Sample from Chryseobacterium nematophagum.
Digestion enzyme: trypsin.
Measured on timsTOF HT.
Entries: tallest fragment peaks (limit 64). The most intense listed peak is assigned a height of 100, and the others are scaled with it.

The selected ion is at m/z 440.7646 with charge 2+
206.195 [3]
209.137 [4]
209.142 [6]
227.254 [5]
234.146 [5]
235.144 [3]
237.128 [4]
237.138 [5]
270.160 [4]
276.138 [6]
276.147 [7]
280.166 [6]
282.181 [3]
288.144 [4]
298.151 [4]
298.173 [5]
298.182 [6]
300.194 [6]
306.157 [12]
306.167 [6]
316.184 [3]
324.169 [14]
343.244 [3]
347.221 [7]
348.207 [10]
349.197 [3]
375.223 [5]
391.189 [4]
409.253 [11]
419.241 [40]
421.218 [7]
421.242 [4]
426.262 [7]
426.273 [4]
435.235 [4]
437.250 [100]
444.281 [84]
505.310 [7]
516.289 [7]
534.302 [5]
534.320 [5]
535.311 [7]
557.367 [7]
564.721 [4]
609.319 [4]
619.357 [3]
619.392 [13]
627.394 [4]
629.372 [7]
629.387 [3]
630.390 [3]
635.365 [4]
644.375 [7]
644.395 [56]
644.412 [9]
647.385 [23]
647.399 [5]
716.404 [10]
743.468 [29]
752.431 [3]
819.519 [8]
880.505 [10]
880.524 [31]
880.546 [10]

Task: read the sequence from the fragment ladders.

The precursor sits at m/z 440.7646 with charge 2+, so the neutral mass is 879.515 Da.

From the C-terminus, the y series, with water plus one proton (19.018) as its origin:
y2 234.146: +215.128 = a gap (could be K + S, in either order)
y4 444.281: +210.135 = a gap (could be L/I + P, in either order)
y5 557.367: +113.086 = L/I
y6 644.395: +87.028 = S
y7 743.468: +99.073 = V
Delta mass, final y ion to intact peptide (MH+): 137.05 = H

b series, N-terminal residue first, counted from a proton (1.007):
b2 237.138: +236.131 = a gap (could be H + V, in either order)
b3 324.169: +87.031 = S
b4 437.250: +113.081 = L/I
b5 534.302: +97.052 = P
b6 647.385: +113.083 = L/I
Delta (MH+ - H2O - last b): 215.13 = a gap (could be K + S, in either order)

These steps get as far as HVSLPL[215.128 Da], leaving the gaps open. L stands for leucine or isoleucine, which have the same mass.

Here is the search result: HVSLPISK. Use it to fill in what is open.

215.128 Da is SK, whose residues add up to 215.127.
Its calculated mass is 879.518 Da, and the precursor gives 879.515.

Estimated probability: 0.99
Interpreted peaks:
209.137 → a2
234.146 → y2
237.138 → b2
280.166 → internal-SLP-H2O
282.181 → internal-VSL-H2O
298.173 → internal-SLP
300.194 → internal-VSL
306.157 → b3-H2O
324.169 → b3
409.253 → a4
419.241 → b4-H2O
426.273 → y4-H2O
437.250 → b4
444.281 → y4
516.289 → b5-H2O
534.302 → b5
557.367 → y5
619.392 → a6
629.372 → b6-H2O
644.395 → y6
647.385 → b6
716.404 → b7-H2O
743.468 → y7
880.524 → p